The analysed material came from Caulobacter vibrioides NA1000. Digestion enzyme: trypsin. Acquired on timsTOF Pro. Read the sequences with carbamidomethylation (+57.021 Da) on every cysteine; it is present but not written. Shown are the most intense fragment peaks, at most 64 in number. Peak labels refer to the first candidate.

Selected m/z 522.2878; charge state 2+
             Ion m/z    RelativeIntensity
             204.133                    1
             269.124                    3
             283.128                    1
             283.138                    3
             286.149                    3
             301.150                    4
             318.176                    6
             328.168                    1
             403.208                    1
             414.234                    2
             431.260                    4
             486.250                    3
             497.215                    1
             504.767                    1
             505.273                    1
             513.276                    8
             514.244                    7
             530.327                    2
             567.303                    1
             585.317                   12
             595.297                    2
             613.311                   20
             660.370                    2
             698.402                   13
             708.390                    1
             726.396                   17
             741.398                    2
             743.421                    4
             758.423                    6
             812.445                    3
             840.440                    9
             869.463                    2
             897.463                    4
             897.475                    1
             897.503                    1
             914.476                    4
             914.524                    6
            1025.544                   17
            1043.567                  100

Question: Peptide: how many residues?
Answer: Number of residues: 9.

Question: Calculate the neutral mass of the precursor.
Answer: With 1.00728 as the proton mass, (m/z − 1.00728) × 2 = 1042.561 Da.

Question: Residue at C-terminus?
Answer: It is lysine (K).

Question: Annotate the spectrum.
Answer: 204.133: y2 | 269.124: b2-NH3 | 286.149: b2 | 301.150: y3-NH3 | 318.176: y3 | 328.168: int PMV | 414.234: y4-NH3 | 431.260: y4 | 486.250: a4 | 497.215: b4-NH3 | 513.276: parent-H2O++ | 514.244: b4 | 530.327: y5 | 585.317: a5 | 595.297: b5-H2O | 613.311: b5 | 698.402: a6 | 708.390: b6-H2O | 726.396: b6 | 741.398: y7-NH3 | 758.423: y7 | 812.445: a7 | 840.440: b7 | 869.463: a8 | 897.463: b8 | 897.503: y8-NH3 | 914.524: y8 | 1043.567: parent

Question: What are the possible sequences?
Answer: ERPMVINGK
Chance of being right: 0.99

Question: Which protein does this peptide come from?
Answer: Dihydrolipoyllysine-residue succinyltransferase component of 2-oxoglutarate dehydrogenase complex (sucB, A0A0H3C529), residues 350 to 358.

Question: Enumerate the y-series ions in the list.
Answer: y2, y3, y4, y5, y7 and y8.

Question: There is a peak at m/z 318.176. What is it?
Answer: The ion at m/z 318.176 is y3, corresponding to the last 3 residues (NGK), charge 1+.

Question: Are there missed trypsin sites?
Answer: Zero missed sites.